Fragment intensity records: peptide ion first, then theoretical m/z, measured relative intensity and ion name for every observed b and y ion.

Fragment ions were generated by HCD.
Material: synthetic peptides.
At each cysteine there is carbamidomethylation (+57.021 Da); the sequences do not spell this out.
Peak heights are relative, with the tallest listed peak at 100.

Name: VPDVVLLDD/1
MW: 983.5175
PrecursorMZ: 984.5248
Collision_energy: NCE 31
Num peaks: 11
197.128 4 b2
249.072 4 y2
312.155 79 b3
362.156 4 y3
411.224 100 b4
475.240 1 y4
510.292 48 b5
623.376 29 b6
736.460 8 b7
851.487 4 b8
885.456 2 y8

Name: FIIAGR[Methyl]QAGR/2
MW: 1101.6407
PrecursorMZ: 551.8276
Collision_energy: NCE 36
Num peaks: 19
175.119 32 y1
232.140 4 y2
261.160 100 b2
301.180 2 y5++
303.178 8 y3
329.691 4 y6++
365.209 8 y7++
374.244 14 b3
421.751 16 y8++
431.236 17 y4
445.281 3 b4
478.293 13 y9++
658.374 2 y6
672.419 4 b6
729.411 8 y7
800.478 6 b7
842.495 8 y8
871.515 2 b8
928.536 17 b9

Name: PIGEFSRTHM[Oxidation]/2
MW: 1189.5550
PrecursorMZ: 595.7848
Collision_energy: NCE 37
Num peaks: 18
166.053 33 y1
211.144 35 b2
268.166 20 b3
303.112 8 y2
397.208 12 b4
404.160 6 y3
462.206 4 y7++
490.716 12 y8++
513.262 4 b9++
544.277 2 b5
547.258 10 y9++
560.261 6 y4
647.293 14 y5
794.361 24 y6
923.404 6 y7
980.425 100 y8
1025.516 4 b9
1093.510 25 y9

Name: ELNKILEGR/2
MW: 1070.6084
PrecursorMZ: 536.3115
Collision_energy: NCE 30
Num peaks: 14
175.119 4 y1
232.140 43 y2
243.134 5 b2
356.224 10 b6++
358.227 5 y6++
361.183 43 y3
415.248 33 y7++
471.790 9 y8++
474.267 94 y4
485.272 24 b4
587.351 100 y5
598.356 5 b5
715.446 2 y6
829.489 33 y7

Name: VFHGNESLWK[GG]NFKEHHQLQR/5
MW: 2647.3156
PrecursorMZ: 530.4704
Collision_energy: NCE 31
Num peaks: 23
175.119 34 y1
303.178 22 y2
341.193 73 y5++
384.203 27 b3
386.175 10 b7++
409.723 26 y6++
416.262 44 y3
474.244 15 y7++
526.946 18 y11+++
538.291 18 y8++
544.320 64 y4
555.267 25 b5
588.973 100 y12+++
611.826 33 y9++
626.668 30 y13+++
668.847 87 y10++
681.379 53 y5
684.310 45 b6
771.342 31 b7
789.916 77 y11++
818.438 34 y6
882.956 30 y12++
947.481 21 y7

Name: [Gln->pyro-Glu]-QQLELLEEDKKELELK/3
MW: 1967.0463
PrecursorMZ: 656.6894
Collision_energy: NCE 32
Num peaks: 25
147.113 21 y1
240.098 77 b2
260.197 40 y2
353.182 58 b3
389.239 5 y3
444.282 12 y7++
482.225 33 b4
501.795 4 y8++
502.324 9 y4
566.316 14 y9++
595.309 7 b5
630.838 46 y10++
687.380 92 y11++
708.393 1 b6
743.922 100 y12++
759.461 12 y6
808.443 65 y13++
864.985 32 y14++
887.556 9 y7
911.478 1 b15++
1002.583 7 y8
1131.626 9 y9
1260.668 10 y10
1373.752 3 y11
1486.836 1 y12

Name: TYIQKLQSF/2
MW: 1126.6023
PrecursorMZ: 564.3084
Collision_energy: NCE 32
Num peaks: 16
166.086 37 y1
253.118 39 y2
265.118 100 b2
378.202 11 b3
381.177 6 y3
432.253 8 y7++
494.261 3 y4
506.261 7 b4
622.356 53 y5
634.356 3 b5
747.440 12 b6
750.414 52 y6
863.499 71 y7
875.499 9 b7
962.531 3 b8
1026.562 2 y8

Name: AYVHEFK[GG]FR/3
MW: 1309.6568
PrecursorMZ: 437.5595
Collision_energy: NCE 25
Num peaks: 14
175.119 3 y1
235.108 15 b2
322.187 13 y2
356.200 1 y4++
471.235 4 b4
489.251 70 y6++
538.785 100 y7++
564.325 7 y3
600.278 2 b5
620.317 59 y8++
711.394 15 y4
747.346 2 b6
840.436 33 y5
977.495 5 y6

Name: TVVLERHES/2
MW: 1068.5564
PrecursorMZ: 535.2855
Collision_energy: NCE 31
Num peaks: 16
201.123 49 b2
235.092 1 y2
300.192 12 b3
372.151 3 y3
385.693 5 y6++
418.243 4 b7++
435.227 32 y7++
482.764 7 b8++
484.762 6 y8++
528.253 9 y4
657.295 23 y5
698.420 4 b6
770.379 56 y6
835.478 5 b7
869.448 100 y7
968.516 2 y8

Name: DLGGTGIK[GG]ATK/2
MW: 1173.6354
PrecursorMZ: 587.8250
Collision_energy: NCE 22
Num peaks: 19
147.113 19 y1
229.118 44 b2
286.140 24 b3
319.198 19 y3
343.161 17 b4
444.209 16 b5
445.259 11 y8++
473.769 81 y9++
530.311 37 y10++
561.336 25 y4
614.314 14 b7
674.420 10 y5
731.441 58 y6
832.489 26 y7
856.452 17 b8
889.510 36 y8
927.489 9 b9
946.532 100 y9
1028.537 17 b10